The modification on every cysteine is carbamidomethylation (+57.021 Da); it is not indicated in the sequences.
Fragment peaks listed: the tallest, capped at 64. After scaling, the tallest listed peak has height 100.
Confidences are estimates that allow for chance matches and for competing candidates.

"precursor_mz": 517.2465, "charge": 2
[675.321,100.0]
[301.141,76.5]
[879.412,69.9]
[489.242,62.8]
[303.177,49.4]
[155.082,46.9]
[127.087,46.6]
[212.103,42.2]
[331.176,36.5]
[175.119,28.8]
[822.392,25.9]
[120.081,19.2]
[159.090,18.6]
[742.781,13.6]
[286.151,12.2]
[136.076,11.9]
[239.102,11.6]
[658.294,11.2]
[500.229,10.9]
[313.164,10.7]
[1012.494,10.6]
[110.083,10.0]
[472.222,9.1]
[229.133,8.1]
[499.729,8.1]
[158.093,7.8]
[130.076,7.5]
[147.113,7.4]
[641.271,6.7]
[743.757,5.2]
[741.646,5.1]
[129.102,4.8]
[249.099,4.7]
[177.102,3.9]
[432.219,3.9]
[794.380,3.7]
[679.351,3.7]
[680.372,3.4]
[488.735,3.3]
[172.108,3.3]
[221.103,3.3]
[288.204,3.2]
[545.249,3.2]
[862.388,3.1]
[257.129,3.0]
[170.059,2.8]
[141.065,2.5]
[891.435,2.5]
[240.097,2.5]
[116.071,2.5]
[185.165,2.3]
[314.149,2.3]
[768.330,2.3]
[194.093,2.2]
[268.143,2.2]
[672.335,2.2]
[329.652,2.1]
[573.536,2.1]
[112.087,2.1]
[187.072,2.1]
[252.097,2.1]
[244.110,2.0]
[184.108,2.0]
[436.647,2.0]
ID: GPGFWGEQR - 99%
Mods: none; Monoisotopic mass: 1032.4777 Da; Intensity explained: 64%; Bond coverage: 8 of 8; Order taken from the database: none
Annotation:
y5 675.321
y7 879.412
y4 489.242
y2 303.177
b2 155.082
a2 127.087
b3 212.103
y1 175.119
y6 822.392
imm(F) 120.081
imm(W) 159.090
y2-NH3 286.151
y5-NH3 658.294
y1-NH3 158.093
y3 432.219
y8^2 488.735
b5 545.249
y7-NH3 862.388
b3-H2O 194.093
y5-NH3^2 329.652
imm(R-NH3) 112.087
internal GE 187.072
internal WG 244.110
a3 184.108

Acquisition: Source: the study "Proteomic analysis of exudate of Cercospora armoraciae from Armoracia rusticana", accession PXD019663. The origin of the sample is Cercospora armoraciae. Recorded for this sample: material: hyphal exudate droplets; medium: potato dextrose agar; time: 20 days growth. The digestion used trypsin. Instrument used: Orbitrap Fusion Lumos.